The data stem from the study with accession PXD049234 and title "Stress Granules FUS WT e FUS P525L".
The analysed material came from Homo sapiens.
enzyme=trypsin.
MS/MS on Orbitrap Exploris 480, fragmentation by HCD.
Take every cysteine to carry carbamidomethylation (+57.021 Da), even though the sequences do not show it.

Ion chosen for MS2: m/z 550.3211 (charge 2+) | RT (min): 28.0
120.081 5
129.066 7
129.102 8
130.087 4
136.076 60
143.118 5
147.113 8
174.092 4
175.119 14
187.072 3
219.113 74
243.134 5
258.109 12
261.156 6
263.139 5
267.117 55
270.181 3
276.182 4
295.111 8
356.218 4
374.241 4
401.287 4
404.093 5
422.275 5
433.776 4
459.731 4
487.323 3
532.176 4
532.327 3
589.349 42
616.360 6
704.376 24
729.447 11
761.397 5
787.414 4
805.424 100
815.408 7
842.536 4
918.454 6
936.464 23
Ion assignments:
m/z 129.066: b2
m/z 129.102: y1-H2O
m/z 130.087: y1-NH3
m/z 147.113: y1
m/z 258.109: b3
m/z 261.156: y2
m/z 374.241: y3
m/z 487.323: y4
m/z 729.447: y6
m/z 842.536: y7
Best hit: AGEIIEIINK (0.90)
Mods: none
Monoisotopic mass: 1098.6285 Da
Cleavages seen: 7 of 9
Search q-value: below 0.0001
Organism: Homo sapiens
Order not shown by the fragments: A1-G2, I5-E6